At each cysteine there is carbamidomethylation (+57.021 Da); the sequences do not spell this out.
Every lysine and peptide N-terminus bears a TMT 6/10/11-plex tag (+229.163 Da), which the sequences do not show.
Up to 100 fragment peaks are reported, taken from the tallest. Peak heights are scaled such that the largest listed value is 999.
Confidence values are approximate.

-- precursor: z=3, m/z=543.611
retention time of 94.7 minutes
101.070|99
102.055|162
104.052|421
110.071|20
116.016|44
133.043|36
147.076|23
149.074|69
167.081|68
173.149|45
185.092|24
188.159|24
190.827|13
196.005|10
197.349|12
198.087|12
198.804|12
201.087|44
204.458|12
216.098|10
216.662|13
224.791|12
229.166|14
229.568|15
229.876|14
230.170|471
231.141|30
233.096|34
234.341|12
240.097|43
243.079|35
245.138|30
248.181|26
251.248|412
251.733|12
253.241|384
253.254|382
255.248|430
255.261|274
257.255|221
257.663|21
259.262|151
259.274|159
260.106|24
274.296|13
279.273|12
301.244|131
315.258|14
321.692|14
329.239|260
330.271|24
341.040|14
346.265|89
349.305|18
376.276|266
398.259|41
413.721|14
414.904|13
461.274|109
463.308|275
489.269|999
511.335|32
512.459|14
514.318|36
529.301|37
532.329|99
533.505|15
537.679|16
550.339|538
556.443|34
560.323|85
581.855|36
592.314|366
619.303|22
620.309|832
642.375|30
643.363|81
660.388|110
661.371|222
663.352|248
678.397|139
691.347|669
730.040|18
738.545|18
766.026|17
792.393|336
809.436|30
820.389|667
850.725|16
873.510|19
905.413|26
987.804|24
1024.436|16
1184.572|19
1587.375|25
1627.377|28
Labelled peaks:
- 376.276: y1 +K
- 463.308: y2 +S
- 550.339: y3 +S
- 678.397: y4 +Q
- 809.436: y5 +M
- 329.239: b1 +V
- 489.269: b2 +C
- 620.309: b3 +M
- 691.347: b4 +A
- 820.389: b5 +E
- 532.329: y3-18
- 660.388: y4-18
- 661.371: y4-17
- 301.244: a1
- 461.274: a2
- 592.314: a3
- 663.352: a4
- 792.393: a5
- 198.087: int(QS-18)
- 201.087: int(AE)
- 216.098: int(QS)
- 260.106: int(MQ)
- 101.070: immonium Q
- 102.055: immonium E
- 104.052: immonium M
- 133.043: immonium C(cam)
- 230.170: intact tag
Sequences that fit:
- VCMAEMQSSK (prob. 0.99)
Elemental formula: C61[13C]8H119N15[15N]2O21S3; Monoisotopic mass: 1627.8138 Da; Explained intensity: 65%; Backbone bonds with an ion: 9 of 9; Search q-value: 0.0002; Organism: Mytilus galloprovincialis; Observed mass: 1627.811 Da; Residues whose order the peaks leave open: none

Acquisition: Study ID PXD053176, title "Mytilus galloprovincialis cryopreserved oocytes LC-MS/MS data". The sample derives from Mytilus galloprovincialis. The sample: material: oocytes; multiplexed conditions: seawater control, DMSO 1.5 M, ethylene glycol 1.5 M, each cryoprotectant with flash freezing or monitored slow freezing; fraction: 5. Digestion protease: trypsin. Note that the instrument was LTQ Orbitrap Elite.